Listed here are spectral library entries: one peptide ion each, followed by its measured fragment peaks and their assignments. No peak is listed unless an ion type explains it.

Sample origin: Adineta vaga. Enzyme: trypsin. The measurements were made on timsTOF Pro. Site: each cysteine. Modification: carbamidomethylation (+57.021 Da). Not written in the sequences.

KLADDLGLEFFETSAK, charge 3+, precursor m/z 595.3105
m/z = 267.147 relInt = 0.10 assignment = int. FF-28
m/z = 295.143 relInt = 0.07 assignment = int. FF
m/z = 313.222 relInt = 0.09 assignment = b3
m/z = 406.229 relInt = 0.25 assignment = y4
m/z = 478.258 relInt = 0.05 assignment = b9^2
m/z = 517.261 relInt = 0.11 assignment = y5-18
m/z = 527.268 relInt = 0.05 assignment = y9-18^2
m/z = 535.272 relInt = 0.52 assignment = y5
m/z = 543.278 relInt = 0.61 assignment = b5
m/z = 656.365 relInt = 0.21 assignment = b6
m/z = 682.339 relInt = 0.69 assignment = y6
m/z = 685.390 relInt = 0.06 assignment = a7
m/z = 695.366 relInt = 0.06 assignment = b7-18
m/z = 713.381 relInt = 1.00 assignment = b7
m/z = 798.472 relInt = 0.17 assignment = a8
m/z = 826.464 relInt = 0.50 assignment = b8
m/z = 829.411 relInt = 0.68 assignment = y7
m/z = 940.448 relInt = 0.07 assignment = y8-18
m/z = 941.435 relInt = 0.06 assignment = y8-17
m/z = 955.509 relInt = 0.26 assignment = b9
m/z = 958.455 relInt = 0.34 assignment = y8
m/z = 1102.575 relInt = 0.06 assignment = b10
Posterior probability: 0.99

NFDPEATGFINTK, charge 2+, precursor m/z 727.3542
m/z = 234.124 relInt = 0.17 assignment = a2
m/z = 245.093 relInt = 0.14 assignment = b2-17
m/z = 248.163 relInt = 0.03 assignment = y2
m/z = 262.121 relInt = 0.21 assignment = b2
m/z = 298.140 relInt = 0.06 assignment = int. PEA
m/z = 359.136 relInt = 0.07 assignment = b3-18
m/z = 360.120 relInt = 0.06 assignment = b3-17
m/z = 362.207 relInt = 0.07 assignment = y3
m/z = 377.147 relInt = 0.34 assignment = b3
m/z = 413.168 relInt = 0.04 assignment = int. DPEA
m/z = 474.192 relInt = 0.05 assignment = b4
m/z = 475.293 relInt = 0.08 assignment = y4
m/z = 530.279 relInt = 0.13 assignment = y10-18^2
m/z = 539.286 relInt = 0.41 assignment = y10^2
m/z = 588.292 relInt = 0.04 assignment = y11-17^2
m/z = 596.801 relInt = 0.11 assignment = y11^2
m/z = 597.297 relInt = 0.11 assignment = y11^2 M+1
m/z = 603.249 relInt = 0.04 assignment = b5
m/z = 603.283 relInt = 0.06 assignment = int. PEATGF
m/z = 622.359 relInt = 0.05 assignment = y5
m/z = 657.254 relInt = 0.03 assignment = b6-17
m/z = 670.332 relInt = 0.02 assignment = y12^2
m/z = 674.278 relInt = 0.06 assignment = b6
m/z = 679.381 relInt = 0.23 assignment = y6
m/z = 718.343 relInt = 0.10 assignment = prec-18^2
m/z = 762.414 relInt = 0.04 assignment = y7-18
m/z = 775.331 relInt = 0.03 assignment = b7
m/z = 780.427 relInt = 0.28 assignment = y7
m/z = 833.457 relInt = 0.05 assignment = y8-18
m/z = 851.463 relInt = 0.33 assignment = y8
m/z = 962.492 relInt = 0.06 assignment = y9-18
m/z = 980.505 relInt = 0.20 assignment = y9
m/z = 1059.547 relInt = 0.09 assignment = y10-18
m/z = 1060.546 relInt = 0.12 assignment = y10-17
m/z = 1077.558 relInt = 1.00 assignment = y10
m/z = 1174.576 relInt = 0.04 assignment = y11-18
m/z = 1192.586 relInt = 0.42 assignment = y11
Posterior probability: 0.99